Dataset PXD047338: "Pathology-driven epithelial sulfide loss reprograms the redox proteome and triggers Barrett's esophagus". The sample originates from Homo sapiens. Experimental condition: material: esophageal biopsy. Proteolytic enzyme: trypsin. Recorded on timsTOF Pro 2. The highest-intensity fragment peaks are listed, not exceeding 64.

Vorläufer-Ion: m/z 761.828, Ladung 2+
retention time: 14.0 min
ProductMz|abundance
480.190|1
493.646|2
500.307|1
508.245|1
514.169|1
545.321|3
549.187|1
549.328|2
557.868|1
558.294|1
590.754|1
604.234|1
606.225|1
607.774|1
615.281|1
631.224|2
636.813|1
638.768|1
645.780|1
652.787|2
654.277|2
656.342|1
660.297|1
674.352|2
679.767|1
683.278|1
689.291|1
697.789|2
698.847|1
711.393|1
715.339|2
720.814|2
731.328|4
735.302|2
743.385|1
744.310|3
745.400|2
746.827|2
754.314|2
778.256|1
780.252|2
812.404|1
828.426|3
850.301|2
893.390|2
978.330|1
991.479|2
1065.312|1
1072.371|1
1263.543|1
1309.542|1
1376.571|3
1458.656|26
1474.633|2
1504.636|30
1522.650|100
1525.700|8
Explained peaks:
y4: 545.321
y5: 674.352
y6: 745.400
y8: 991.479
y10++: 654.277
b5: 631.224
b6: 778.256
b8: 978.330
b11: 1376.571
y5-H2O: 656.342
y7-CH4SO: 828.426
y10-NH3++: 645.780
b11-H2O++: 679.767
Plausible peptides: {"SQYEVM(ox)AEQNRK plus an aluminium ion in place of three protons (+23.958 Da), site not determined": "40%"}
Observed mass: 1521.641 Da